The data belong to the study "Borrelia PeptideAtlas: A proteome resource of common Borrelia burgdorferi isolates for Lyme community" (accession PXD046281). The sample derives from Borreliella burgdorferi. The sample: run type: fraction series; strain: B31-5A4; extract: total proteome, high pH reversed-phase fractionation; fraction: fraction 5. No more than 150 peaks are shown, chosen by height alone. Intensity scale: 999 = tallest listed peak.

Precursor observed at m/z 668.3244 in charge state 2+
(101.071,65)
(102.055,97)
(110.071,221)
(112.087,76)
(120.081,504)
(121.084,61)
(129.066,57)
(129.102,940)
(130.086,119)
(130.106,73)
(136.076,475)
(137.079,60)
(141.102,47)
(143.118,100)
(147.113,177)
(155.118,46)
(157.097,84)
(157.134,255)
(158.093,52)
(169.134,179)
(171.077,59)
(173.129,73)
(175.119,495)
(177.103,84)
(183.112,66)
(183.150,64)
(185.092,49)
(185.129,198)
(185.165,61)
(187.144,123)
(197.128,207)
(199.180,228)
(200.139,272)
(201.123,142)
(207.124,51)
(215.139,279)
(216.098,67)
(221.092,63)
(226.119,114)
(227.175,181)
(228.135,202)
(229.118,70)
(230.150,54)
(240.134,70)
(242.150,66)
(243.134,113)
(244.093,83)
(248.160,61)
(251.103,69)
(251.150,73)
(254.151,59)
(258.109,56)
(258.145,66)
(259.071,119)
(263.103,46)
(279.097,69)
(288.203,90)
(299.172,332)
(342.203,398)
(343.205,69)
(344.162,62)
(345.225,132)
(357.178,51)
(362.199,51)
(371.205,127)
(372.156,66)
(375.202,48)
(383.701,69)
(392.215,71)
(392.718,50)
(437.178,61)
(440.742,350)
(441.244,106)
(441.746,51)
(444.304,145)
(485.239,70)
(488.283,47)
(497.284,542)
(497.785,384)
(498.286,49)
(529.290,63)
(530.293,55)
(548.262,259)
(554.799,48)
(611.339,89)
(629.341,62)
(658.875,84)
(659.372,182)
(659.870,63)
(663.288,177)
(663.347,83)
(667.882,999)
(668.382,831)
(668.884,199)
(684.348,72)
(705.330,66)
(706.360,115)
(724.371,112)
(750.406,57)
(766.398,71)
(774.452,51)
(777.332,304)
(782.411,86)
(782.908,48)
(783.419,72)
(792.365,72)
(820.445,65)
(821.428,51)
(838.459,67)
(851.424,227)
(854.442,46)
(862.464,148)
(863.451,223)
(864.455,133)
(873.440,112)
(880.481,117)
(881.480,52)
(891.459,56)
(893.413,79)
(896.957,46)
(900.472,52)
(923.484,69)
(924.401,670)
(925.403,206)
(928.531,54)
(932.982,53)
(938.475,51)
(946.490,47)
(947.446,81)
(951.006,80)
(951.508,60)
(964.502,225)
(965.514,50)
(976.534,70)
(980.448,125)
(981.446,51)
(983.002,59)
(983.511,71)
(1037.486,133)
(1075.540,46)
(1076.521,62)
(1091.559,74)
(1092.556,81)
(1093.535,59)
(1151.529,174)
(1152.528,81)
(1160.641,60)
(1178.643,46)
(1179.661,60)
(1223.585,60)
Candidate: AINIFNN(+0.98)GNMAR (prob. 98%)
Modified residues: deamidation on N7
Calculated monoisotopic mass: 1334.6401 Da
Precursor mass error: -4.4 ppm
Matched intensity: 20%
Backbone bonds with an ion: 7 of 11
Residues the ladder does not order: A1-I2, G8-A11
Labelled peaks: 112.087 immonium R-NH3; 120.081 immonium F; 121.084 immonium F 13C; 157.134 a_2; 158.093 y_1-NH3; 175.119 y_1; 185.129 b_2; 299.172 b_3; 375.202 NIF internal; 488.283 INIF internal; 548.262 y_5; 663.288 y_6; 777.332 y_7; 924.401 y_8; 925.403 y_8 13C; 1037.486 y_9; 1151.529 y_10; 1152.528 y_10 13C